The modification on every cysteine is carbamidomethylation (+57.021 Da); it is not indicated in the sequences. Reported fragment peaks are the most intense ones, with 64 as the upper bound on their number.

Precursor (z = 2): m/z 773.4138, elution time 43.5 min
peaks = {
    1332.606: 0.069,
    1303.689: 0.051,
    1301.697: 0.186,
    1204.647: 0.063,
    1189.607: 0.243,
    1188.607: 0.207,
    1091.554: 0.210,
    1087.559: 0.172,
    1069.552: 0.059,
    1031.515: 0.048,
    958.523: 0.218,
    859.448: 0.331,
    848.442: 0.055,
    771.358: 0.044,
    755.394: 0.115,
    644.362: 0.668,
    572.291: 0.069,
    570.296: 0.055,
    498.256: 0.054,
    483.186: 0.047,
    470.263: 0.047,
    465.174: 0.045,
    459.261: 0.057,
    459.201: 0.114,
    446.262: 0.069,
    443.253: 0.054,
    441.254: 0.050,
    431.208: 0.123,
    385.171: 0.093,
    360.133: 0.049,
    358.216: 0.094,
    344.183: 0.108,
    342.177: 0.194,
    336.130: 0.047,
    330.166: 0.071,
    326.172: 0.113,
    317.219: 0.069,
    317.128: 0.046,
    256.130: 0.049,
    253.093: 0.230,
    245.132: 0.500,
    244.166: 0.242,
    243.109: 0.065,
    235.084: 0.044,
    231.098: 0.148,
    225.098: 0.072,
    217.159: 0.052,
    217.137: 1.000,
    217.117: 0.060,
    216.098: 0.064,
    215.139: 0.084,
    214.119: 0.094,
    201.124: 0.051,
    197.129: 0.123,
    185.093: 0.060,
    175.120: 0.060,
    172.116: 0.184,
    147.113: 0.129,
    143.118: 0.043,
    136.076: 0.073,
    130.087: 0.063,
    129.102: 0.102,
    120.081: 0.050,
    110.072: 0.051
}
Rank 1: MILTEVSQPTEGIK
Match probability: 99%
Not ruled out: n/a
Modifications: none
Monoisotopic mass: 1544.8120 Da
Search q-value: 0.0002
Residues whose order the peaks leave open: M1-I2, S7-Q8, P9-T10, G12-I13
Labelled peaks: 217.137 (a2) | 644.362 (y6) | 245.132 (b2) | 859.448 (y8) | 1189.607 (y11 iso1) | 958.523 (y9) | 1188.607 (y11) | 1301.697 (y12) | 1087.559 (y10) | 231.098 (TE internal) | 147.113 (y1) | 197.129 (LT-H2O internal) | 755.394 (y7-NH3) | 326.172 (LTE-H2O internal) | 344.183 (LTE internal) | 129.102 (y1-H2O) | 358.216 (b3) | 385.171 (PTEG internal) | 215.139 (LT internal) | 330.166 (TEV internal) | 446.262 (y4) | 317.219 (y3) | 216.098 (SQ internal) | 130.087 (y1-NH3) | 1069.552 (y10-H2O) | 459.261 (b4) | 570.296 (b5-H2O) | 443.253 (LTEV internal) | 498.256 (PTEGI internal) | 441.254 (b4-H2O)

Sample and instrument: Digestion enzyme: trypsin. Dissociation method: HCD.